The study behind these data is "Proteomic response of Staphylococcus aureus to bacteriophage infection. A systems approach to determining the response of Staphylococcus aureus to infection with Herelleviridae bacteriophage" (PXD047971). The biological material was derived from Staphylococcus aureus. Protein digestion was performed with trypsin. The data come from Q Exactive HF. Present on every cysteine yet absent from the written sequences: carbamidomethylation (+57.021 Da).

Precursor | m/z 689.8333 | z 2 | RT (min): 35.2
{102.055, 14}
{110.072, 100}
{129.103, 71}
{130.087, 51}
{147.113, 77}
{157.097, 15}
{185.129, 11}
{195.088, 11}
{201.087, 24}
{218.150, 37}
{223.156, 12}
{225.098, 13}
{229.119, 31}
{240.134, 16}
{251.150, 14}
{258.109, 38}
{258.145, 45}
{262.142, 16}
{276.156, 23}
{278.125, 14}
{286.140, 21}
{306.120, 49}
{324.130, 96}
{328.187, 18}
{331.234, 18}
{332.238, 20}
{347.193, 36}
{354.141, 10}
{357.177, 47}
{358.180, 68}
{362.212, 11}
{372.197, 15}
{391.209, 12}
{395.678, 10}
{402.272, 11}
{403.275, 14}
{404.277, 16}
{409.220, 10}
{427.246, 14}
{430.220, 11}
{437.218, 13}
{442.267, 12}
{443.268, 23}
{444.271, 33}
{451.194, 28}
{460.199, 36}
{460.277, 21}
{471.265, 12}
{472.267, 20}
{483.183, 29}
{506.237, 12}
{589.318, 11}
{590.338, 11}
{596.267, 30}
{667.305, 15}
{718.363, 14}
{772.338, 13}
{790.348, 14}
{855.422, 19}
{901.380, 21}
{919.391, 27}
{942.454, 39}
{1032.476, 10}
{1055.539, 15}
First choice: EGHLSHEEIAEK 99%
Modified residues: none | Theoretical neutral mass: 1377.6525 Da | Error: -0.3 ppm | Share of listed intensity explained: 63% | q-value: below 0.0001 | Protein's organism: Staphylococcus aureus | Precursor neutral mass: 1377.652 Da | Order not shown by the fragments: E1-H3
Fragment annotation: {"102.055": "a1", "110.072": "imm(H)", "129.103": "y1-18", "130.087": "y1-17", "147.113": "y1", "185.129": "int. IA", "195.088": "int. GH", "201.087": "int. AE", "223.156": "int. HL-28", "225.098": "int. SH", "251.150": "int. HL", "258.145": "y2-18", "276.156": "y2", "306.120": "b3-18", "324.130": "b3", "347.193": "y3", "354.141": "int. SHE", "395.678": "b7^2+", "409.220": "a4", "437.218": "b4", "442.267": "y4-18", "451.194": "b8-18^2+", "460.199": "b8^2+", "460.277": "y4", "483.183": "int. SHEE", "506.237": "b5-18", "589.318": "y5", "718.363": "y6", "772.338": "b7-18", "790.348": "b7", "855.422": "y7", "901.380": "b8-18", "919.391": "b8", "942.454": "y8", "1032.476": "b9", "1055.539": "y9"}